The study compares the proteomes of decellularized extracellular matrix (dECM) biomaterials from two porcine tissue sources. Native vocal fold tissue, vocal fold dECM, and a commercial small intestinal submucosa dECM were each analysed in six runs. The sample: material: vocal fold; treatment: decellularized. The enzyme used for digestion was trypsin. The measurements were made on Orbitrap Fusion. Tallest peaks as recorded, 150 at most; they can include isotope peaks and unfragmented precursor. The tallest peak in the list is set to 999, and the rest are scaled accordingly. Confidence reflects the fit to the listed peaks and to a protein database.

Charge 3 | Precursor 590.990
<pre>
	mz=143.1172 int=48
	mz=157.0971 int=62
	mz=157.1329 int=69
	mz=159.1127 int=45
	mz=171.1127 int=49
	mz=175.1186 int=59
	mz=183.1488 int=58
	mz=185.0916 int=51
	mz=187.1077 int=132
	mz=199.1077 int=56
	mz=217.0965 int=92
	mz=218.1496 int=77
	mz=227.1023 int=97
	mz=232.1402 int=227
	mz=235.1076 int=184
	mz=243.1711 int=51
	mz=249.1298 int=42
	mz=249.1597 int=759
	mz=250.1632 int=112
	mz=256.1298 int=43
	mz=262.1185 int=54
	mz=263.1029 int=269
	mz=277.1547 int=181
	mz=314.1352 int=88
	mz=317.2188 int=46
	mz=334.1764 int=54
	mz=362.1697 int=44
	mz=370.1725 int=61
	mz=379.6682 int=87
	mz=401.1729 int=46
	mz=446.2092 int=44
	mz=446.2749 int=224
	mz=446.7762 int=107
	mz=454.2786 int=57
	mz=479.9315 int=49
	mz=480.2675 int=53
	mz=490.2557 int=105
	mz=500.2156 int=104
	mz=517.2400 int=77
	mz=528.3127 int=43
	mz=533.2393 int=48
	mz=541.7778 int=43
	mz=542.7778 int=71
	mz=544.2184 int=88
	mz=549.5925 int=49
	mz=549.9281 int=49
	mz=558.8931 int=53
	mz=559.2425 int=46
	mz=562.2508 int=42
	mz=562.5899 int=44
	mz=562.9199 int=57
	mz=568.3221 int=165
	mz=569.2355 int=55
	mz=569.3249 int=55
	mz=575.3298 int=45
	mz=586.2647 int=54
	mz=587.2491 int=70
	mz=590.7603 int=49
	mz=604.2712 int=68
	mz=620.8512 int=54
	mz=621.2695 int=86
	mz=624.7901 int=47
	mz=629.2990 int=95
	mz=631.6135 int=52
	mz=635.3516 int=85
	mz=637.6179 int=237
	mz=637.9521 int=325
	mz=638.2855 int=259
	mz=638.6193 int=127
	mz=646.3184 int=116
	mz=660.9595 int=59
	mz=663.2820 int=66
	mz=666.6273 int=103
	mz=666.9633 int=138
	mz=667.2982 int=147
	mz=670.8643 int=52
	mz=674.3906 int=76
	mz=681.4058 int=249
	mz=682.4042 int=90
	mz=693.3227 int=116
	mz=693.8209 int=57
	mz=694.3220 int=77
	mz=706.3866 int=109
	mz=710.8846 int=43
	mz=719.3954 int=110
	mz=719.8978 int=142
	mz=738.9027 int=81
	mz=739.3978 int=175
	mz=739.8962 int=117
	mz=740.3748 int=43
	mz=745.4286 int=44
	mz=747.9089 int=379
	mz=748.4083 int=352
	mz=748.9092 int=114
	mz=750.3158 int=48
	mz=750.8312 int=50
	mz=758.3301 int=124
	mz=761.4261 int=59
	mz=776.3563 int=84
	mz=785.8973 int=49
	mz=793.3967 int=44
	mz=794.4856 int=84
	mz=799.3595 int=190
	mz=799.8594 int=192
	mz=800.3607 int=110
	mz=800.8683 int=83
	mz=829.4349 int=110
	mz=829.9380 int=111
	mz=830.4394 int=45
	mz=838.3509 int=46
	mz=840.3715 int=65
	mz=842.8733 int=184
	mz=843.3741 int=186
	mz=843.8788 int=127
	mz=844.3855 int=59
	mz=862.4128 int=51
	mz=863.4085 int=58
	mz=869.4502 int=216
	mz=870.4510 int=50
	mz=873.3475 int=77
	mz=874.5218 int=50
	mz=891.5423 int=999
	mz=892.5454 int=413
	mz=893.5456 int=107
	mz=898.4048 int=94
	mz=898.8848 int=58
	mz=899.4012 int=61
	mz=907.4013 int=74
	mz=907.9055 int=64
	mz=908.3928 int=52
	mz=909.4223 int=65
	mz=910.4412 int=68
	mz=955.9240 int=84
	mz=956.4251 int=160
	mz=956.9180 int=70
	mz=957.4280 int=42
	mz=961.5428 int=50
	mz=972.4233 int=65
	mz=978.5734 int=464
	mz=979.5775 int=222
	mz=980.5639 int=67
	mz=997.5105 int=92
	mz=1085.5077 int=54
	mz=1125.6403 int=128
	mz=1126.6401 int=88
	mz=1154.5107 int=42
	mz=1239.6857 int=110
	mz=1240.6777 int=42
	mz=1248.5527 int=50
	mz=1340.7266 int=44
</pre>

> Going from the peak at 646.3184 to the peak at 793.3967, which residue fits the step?
Observed 147.0783, residue mass 147.0684, matched to phenylalanine (F).

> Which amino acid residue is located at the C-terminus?
K, lysine.

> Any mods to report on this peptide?
Negative.

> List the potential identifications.
LYGPTNFSPIINHVAK, probability 99%

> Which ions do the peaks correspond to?
y2 = 218.1496, y3 = 317.2188, y3²⁺ = 159.1127, y4 = 454.2786, y5 = 568.3221, y6 = 681.4058, y7 = 794.4856, y8 = 891.5423, y8²⁺ = 446.2749, y9 = 978.5734, y10 = 1125.6403, y11 = 1239.6857, y12 = 1340.7266, y12²⁺ = 670.8643, y13²⁺ = 719.3954, y13³⁺ = 479.9315, y14²⁺ = 747.9089, y15²⁺ = 829.4349, b2 = 277.1547, b3 = 334.1764, b6 = 646.3184, b7 = 793.3967, y8-NH3 = 874.5218, y9-NH3 = 961.5428, y13-NH3²⁺ = 710.8846, y14-H2O²⁺ = 738.9027, y14-NH3²⁺ = 739.3978, b6-NH3 = 629.2990, b7-NH3 = 776.3563, b8-H2O = 862.4128, a2 = 249.1597, int(VA-CO) = 143.1172, int(SP-CO) = 157.0971, int(VA) = 171.1127, int(SP) = 185.0916, int(PT) = 199.1077, int(FS-H2O) = 217.0965, int(FS) = 235.1076, int(GPT) = 256.1298, int(NF) = 262.1185, int(GPTN) = 370.1725, int(PIINH) = 575.3298, a2 M+1 = 250.1632, y8²⁺ M+1 = 446.7762, y13³⁺ M+1 = 480.2675, y5 M+1 = 569.3249, y6 M+1 = 682.4042, y13²⁺ M+1 = 719.8978, y14-NH3²⁺ M+1 = 739.8962, y14²⁺ M+1 = 748.4083, y14²⁺ M+2 = 748.9092, y15²⁺ M+1 = 829.9380, y15²⁺ M+2 = 830.4394, y8 M+1 = 892.5454, y8 M+2 = 893.5456, y9 M+1 = 979.5775, y10 M+1 = 1126.6401
Likely interfering peptide: FDVSPESPDHYLVDHC[+58.0055]IDGR [z=4] - y1 = 175.1186, y2 = 232.1402, b2 = 263.1029, b3 = 362.1697, y5 = 621.2695, y6 = 758.3301, y7 = 873.3475, y8 = 972.4233, y9 = 1085.5077